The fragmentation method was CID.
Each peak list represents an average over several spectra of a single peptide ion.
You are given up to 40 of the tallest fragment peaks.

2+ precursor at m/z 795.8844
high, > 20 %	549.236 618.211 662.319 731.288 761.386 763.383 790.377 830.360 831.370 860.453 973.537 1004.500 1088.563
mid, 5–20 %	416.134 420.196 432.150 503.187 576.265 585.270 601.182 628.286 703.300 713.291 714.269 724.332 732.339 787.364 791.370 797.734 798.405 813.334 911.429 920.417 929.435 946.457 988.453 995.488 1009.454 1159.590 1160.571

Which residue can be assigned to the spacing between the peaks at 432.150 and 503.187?
It works out to 71.037, which fits alanine (A) (residue mass 71.037).

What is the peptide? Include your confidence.
#1 MANDADLVVLEGMGR 0.99

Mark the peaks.
416.13 is NDAD internal, 420.20 is y4, 432.15 is b4, 503.19 is b5, 549.24 is y5, 601.18 is b6-17, 618.21 is b6, 662.32 is y6, 703.30 is a7, 713.29 is b7-18, 714.27 is b7-17, 731.29 is b7, 761.39 is y7, 787.36 is p-17^2, 813.33 is b8-17, 830.36 is b8, 831.37 is b8 13C, 860.45 is y8, 929.44 is b9, 973.54 is y9, 1088.56 is y10, 1159.59 is y11

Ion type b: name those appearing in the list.
b4, b5, b6, b7, b8 and b9.

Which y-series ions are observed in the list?
y4, y5, y6, y7, y8, y9, y10 and y11.